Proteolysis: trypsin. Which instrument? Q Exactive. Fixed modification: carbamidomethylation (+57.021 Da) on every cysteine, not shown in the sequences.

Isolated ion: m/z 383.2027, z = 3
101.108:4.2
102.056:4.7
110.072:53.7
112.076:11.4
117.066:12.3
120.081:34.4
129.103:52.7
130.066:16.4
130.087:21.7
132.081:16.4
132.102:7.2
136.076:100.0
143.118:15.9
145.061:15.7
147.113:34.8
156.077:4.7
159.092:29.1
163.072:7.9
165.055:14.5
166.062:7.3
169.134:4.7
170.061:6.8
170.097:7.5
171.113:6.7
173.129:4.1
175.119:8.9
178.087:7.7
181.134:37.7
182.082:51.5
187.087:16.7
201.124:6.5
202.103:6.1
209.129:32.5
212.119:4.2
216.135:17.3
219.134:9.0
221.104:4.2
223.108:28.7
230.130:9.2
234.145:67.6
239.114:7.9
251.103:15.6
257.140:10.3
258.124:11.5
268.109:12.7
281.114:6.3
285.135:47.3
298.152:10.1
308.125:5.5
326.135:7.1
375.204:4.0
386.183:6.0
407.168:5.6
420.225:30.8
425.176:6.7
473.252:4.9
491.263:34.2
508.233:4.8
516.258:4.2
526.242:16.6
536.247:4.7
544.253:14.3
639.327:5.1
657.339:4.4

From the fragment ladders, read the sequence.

With m/z 383.2027 and charge 3+, the precursor has a neutral mass of 1146.586 Da.

y series, reading in from the C-terminus, initial value water plus a proton (19.018):
y1 147.113: +128.095 = K
y2 234.145: +87.032 = S
y3 420.225: +186.080 = W
y4 491.263: +71.038 = A
End of the y ladder to MH+: 656.33 = a gap, left open

b ladder, read from the N-terminal end, beginning with a proton (1.007):
b2 285.135: +284.128 = perhaps F + H (order unknown)
b3 386.183: +101.048 = T
b5 544.253: +158.070 = perhaps A + S, or G + T (order unknown)
b6 657.339: +113.086 = L/I

That gives <gap 284.128>T<gap 158.070>LAWSK; these steps do not settle the rest. Any L could be I.

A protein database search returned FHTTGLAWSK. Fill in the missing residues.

- FH: calculated 284.127, observed 284.128
- TG: calculated 158.069, observed 158.070
The whole peptide comes to 1146.582 Da, against 1146.586 measured.

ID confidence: confident
Fragment assignments:
147.113  y1
234.145  y2
420.225  y3
491.263  y4
285.135  b2
386.183  b3
544.253  b5
657.339  b6
129.103  y1-H2O
130.087  y1-NH3
216.135  y2-H2O
202.103  y3-NH3^2
473.252  y4-H2O
526.242  b5-H2O
639.327  b6-H2O
257.140  a2
516.258  a5
143.118  internal GL-CO
171.113  internal GL
221.104  internal HT-H2O
230.130  internal AW-CO
239.114  internal HT
258.124  internal AW
101.108  Imm-K
110.072  Imm-H
120.081  Imm-F
159.092  Imm-W